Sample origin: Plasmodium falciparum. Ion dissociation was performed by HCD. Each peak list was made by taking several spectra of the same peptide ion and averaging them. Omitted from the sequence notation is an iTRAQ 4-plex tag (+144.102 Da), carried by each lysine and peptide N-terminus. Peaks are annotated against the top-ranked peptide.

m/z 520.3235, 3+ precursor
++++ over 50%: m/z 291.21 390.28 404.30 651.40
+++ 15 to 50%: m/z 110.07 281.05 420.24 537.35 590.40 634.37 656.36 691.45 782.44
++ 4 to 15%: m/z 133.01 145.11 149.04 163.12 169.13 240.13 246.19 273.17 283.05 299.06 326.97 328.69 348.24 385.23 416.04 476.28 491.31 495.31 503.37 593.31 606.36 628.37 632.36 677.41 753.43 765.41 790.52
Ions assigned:
291.21 → y1
404.30 → y2
503.37 → y3
590.40 → y4
691.45 → y5
790.52 → y6
273.17 → b1
420.24 → b2
656.36 → b4
328.69 → b4++
385.23 → b5++
476.28 → b7-H2O++
491.31 → a3
628.37 → a4
110.07 → Imm-H
145.11 → whole tag
Top candidate: QFVHLVTSVLK
Posterior probability: 99%
Formula: C68[13C]6H123N17[15N]2O17
Calculated monoisotopic mass: 1557.9486 Da
Explained intensity: 51%
Backbone bonds with an ion: 9 of 10